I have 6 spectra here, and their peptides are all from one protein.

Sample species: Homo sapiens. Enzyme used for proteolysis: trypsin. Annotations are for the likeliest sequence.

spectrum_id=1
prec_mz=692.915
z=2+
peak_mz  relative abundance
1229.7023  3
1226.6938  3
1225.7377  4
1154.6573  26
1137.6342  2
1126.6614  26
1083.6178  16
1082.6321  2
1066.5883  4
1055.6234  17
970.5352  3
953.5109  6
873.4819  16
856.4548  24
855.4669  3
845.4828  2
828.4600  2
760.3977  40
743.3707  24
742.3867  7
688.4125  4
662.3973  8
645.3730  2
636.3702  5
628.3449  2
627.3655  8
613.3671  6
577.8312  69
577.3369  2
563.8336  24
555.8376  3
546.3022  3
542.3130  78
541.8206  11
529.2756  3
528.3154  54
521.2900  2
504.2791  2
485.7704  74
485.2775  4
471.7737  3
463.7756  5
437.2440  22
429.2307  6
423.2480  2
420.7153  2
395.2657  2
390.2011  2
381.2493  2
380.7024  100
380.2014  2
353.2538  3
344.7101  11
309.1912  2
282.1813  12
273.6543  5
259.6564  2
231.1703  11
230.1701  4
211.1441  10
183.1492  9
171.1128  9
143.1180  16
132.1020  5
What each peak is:
132.10,y(1)
231.17,y(2)
390.20,b(1)
546.30,b(2)
645.37,b(3)
760.40,b(4)
873.48,b(5)
437.24,b(5)++
970.54,b(6)
485.77,b(6)++
1083.62,b(7)
542.31,b(7)++
1154.66,b(8)
577.83,b(8)++
627.37,b(9)++
529.28,b(2)-NH3
628.34,b(3)-NH3
742.39,b(4)-H2O
743.37,b(4)-NH3
855.47,b(5)-H2O
856.45,b(5)-NH3
953.51,b(6)-NH3
1066.59,b(7)-NH3
1137.63,b(8)-NH3
845.48,a(5)
1055.62,a(7)
1126.66,a(8)
143.12,int(AV-CO)
171.11,int(AV)
183.15,int(LP-CO)
211.14,int(LP)
282.18,int(PLA)
381.25,int(PLAV)
395.27,int(LPLA)
230.17,intact tag
Peptide candidates:
1. (+229.16)-C(+57.02)RVDLPLAVL [high]

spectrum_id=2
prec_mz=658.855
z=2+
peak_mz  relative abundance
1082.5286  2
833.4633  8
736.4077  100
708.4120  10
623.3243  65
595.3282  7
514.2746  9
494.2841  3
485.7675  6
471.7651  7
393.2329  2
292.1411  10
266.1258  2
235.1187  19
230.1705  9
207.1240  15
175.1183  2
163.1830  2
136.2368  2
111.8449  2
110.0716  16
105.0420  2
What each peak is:
393.23,b(1)
494.28,b(2)
623.32,b(3)
736.41,b(4)
833.46,b(5)
485.77,b(6)++
514.27,b(7)++
595.33,a(3)
708.41,a(4)
207.12,int(PH-CO)
235.12,int(PH)
266.13,int(HGA)
292.14,int(PHG)
110.07,imm. H
230.17,intact tag
Peptide candidates:
1. (+229.16)-YTELPHGAIS [high]

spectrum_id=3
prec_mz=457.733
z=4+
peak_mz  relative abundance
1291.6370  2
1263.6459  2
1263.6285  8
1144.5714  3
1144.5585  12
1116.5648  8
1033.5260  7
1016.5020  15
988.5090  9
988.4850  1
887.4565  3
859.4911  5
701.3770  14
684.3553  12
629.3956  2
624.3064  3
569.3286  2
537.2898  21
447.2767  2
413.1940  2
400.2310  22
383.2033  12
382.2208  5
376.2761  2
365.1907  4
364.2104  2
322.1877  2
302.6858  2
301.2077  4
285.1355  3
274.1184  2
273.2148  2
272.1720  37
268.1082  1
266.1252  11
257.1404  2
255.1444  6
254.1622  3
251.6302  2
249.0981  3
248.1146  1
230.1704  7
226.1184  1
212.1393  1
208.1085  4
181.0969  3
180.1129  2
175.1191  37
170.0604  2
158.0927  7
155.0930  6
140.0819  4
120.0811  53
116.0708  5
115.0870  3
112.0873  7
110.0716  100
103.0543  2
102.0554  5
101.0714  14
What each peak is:
175.12,y(1)
272.17,y(2)
400.23,y(3)
537.29,y(4)
684.36,y(5)
301.21,b(1)
701.38,b(4)
887.46,b(5)
1016.50,b(6)
1144.56,b(7)
1291.64,b(8)
158.09,y(1)-NH3
254.16,y(2)-H2O
255.14,y(2)-NH3
382.22,y(3)-H2O
383.20,y(3)-NH3
569.33,b(3)-NH3
273.21,a(1)
988.51,a(6)
1116.56,a(7)
1263.63,a(8)
226.12,int(QP)
257.14,int(FH-CO)
266.13,int(HQ)
285.14,int(FH)
413.19,int(QFH)
101.07,imm. Q
102.06,imm. E
110.07,imm. H
112.09,imm. R-NH3
120.08,imm. F
230.17,intact tag
Peptide candidates:
1. (+229.16)-AERDWEQFHQPR [high]

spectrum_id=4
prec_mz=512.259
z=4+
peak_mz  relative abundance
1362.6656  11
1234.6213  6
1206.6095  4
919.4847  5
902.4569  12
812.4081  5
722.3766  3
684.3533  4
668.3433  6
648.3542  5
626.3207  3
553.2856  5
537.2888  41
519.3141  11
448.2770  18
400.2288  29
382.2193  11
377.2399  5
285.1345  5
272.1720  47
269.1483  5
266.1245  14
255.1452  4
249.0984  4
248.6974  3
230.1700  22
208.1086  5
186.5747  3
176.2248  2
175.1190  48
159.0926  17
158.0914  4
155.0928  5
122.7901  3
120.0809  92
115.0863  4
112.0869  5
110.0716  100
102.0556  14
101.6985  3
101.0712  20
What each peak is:
175.12,y(1)
272.17,y(2)
400.23,y(3)
537.29,y(4)
269.15,y(4)++
684.35,y(5)
812.41,y(6)
377.24,b(1)
448.28,b(2)
519.31,b(3)
648.35,b(4)
919.48,b(6)
553.29,b(7)++
1362.67,b(9)
158.09,y(1)-NH3
255.15,y(2)-NH3
382.22,y(3)-H2O
902.46,b(6)-NH3
266.12,int(HQ)
285.13,int(FH)
101.07,imm. Q
102.06,imm. E
110.07,imm. H
112.09,imm. R-NH3
120.08,imm. F
159.09,imm. W
230.17,intact tag
Peptide candidates:
1. (+229.16)-FAAERDWEQFHQPR [high]

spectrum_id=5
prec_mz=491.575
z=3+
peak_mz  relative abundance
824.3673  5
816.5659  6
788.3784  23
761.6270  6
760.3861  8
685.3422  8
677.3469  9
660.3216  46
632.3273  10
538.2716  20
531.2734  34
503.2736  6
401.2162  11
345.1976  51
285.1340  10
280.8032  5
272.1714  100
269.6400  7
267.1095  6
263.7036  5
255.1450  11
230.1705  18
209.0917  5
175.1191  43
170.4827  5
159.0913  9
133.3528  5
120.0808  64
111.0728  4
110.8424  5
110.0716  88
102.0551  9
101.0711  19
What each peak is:
175.12,y(1)
272.17,y(2)
401.22,y(3)
538.27,y(4)
269.64,y(4)++
685.34,y(5)
345.20,b(1)
531.27,b(2)
660.32,b(3)
788.38,b(4)
255.15,y(2)-NH3
632.33,a(3)
760.39,a(4)
267.11,int(HQ(+0.98))
285.13,int(FH)
101.07,imm. Q
102.06,imm. E
110.07,imm. H
120.08,imm. F
159.09,imm. W
230.17,intact tag
Peptide candidates:
1. (+229.16)-DWEQFHQ(+0.98)PR [high]

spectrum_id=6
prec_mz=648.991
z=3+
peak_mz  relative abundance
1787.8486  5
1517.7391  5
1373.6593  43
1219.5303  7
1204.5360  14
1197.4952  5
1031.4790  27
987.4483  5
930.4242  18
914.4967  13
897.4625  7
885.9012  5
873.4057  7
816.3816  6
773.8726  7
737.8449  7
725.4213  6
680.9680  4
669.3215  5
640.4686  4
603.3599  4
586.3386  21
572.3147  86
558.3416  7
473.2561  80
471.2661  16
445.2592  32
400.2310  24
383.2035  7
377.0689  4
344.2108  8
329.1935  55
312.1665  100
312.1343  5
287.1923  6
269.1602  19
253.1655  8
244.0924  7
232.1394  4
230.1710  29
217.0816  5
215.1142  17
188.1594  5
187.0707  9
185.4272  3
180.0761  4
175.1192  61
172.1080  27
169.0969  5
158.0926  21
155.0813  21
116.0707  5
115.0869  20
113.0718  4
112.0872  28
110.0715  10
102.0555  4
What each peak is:
175.12,y(1)
232.14,y(2)
329.19,y(3)
400.23,y(4)
471.27,y(5)
572.31,y(6)
816.38,y(8)
873.41,y(9)
930.42,y(10)
1031.48,y(11)
287.19,b(1)
344.21,b(2)
473.26,b(3)
586.34,b(4)
914.50,b(7)
1373.66,b(12)
737.84,b(13)++
158.09,y(1)-NH3
215.11,y(2)-NH3
312.17,y(3)-NH3
383.20,y(4)-NH3
669.32,y(7)-H2O
725.42,b(5)-NH3
897.46,b(7)-NH3
445.26,a(3)
558.34,a(4)
155.08,int(PG)
169.10,int(AP)
187.07,int(GE)
217.08,int(DT)
244.09,int(GGE)
102.06,imm. E
112.09,imm. R-NH3
230.17,intact tag
Peptide candidates:
1. (+229.16)-GGEIRGDTGGEDTAAPGR [high]

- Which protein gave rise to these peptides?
  dCTP pyrophosphatase 1 (DCTPP1, Q9H773).

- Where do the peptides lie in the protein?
  GGEIRGDTGGEDTAAPGR (5-22), FAAERDWEQFHQPR (41-54), AERDWEQFHQPR (43-54), DWEQFHQPR (46-54), CRVDLPLAVL (110-119), YTELPHGAIS (141-150).

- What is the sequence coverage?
  52 of 170 residues covered (31%).